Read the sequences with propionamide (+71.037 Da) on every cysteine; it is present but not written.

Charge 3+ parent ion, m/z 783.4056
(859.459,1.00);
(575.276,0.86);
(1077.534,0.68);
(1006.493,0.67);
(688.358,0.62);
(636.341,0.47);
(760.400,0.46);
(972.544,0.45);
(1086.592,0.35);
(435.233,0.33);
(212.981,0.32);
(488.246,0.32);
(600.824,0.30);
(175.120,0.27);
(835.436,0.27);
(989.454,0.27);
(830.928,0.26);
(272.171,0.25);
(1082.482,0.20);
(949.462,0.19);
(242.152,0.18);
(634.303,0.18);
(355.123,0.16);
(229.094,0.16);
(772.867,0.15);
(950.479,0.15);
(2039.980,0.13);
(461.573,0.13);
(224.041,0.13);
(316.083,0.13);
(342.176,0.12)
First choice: [Formyl]-VIGHPDIVINNAAGNFISPSER
Estimated probability: 70%
Other possibilities: something else (confidence 30%)
Fragment matches:
y1: 175.120
internal NN: 229.094
internal INN: 342.176
b4: 435.233
y4: 488.246
y5: 575.276
b11 2+: 600.824
b12 2+: 636.341
y6: 688.358
b7: 760.400
b16 2+: 830.928
y7: 835.436
b8: 859.459
y8: 949.462
b9: 972.544
y9-NH3: 989.454
y9: 1006.493
y10: 1077.534
b10: 1086.592

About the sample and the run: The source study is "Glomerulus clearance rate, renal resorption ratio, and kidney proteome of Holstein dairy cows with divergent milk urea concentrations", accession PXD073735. Biological source: Bos taurus. enzyme=trypsin. Spectra from Q Exactive HF.